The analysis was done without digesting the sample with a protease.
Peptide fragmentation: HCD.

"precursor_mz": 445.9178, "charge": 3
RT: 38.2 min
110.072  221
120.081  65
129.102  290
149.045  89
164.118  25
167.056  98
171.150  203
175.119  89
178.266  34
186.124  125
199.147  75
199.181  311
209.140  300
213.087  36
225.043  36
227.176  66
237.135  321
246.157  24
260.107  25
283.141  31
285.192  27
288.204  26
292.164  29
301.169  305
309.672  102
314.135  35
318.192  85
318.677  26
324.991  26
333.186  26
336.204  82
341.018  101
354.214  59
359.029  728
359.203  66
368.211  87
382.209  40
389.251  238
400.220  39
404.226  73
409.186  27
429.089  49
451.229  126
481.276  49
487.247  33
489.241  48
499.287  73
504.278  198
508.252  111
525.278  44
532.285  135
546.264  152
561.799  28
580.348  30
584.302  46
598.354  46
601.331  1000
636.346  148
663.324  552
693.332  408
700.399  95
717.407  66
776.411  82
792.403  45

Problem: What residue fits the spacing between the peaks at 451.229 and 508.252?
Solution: Between the peaks lies a gap of 57.023, matching glycine (G), for which the residue mass is 57.021.

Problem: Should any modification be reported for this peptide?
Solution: No, none.

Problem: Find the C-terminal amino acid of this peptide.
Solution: R (arginine).

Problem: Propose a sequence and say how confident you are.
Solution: HVVDGKVPDTLR 0.99

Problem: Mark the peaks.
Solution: 110.07 immonium H, 175.12 y1+, 186.12 y3-H2O++, 209.14 a2+, 213.09 internal PD, 237.14 b2+, 285.19 internal GKV, 288.20 y2+, 292.16 y5-H2O++, 301.17 y5++, 309.67 b6-H2O++, 314.14 internal PDT, 318.19 b3-H2O+, 318.68 b6++, 336.20 b3+, 359.20 b7-H2O++, 368.21 b7++, 389.25 y3+, 400.22 internal VDGK, 451.23 b4+, 487.25 y4-NH3+, 504.28 y4+, 508.25 b5+, 584.30 y5-NH3+, 601.33 y5+, 636.35 b6+, 700.40 y6+, 717.41 b7-H2O+

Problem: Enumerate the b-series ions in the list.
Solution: b2, b3, b4, b5, b6 and b7.

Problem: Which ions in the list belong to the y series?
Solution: y1, y2, y3, y4, y5 and y6.

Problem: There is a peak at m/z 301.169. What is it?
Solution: m/z 301.169 is y5++: the last 5 residues (PDTLR), charge 2+.

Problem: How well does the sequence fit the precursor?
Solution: Referenced to the computed m/z of 445.9175, the error is +0.7 ppm.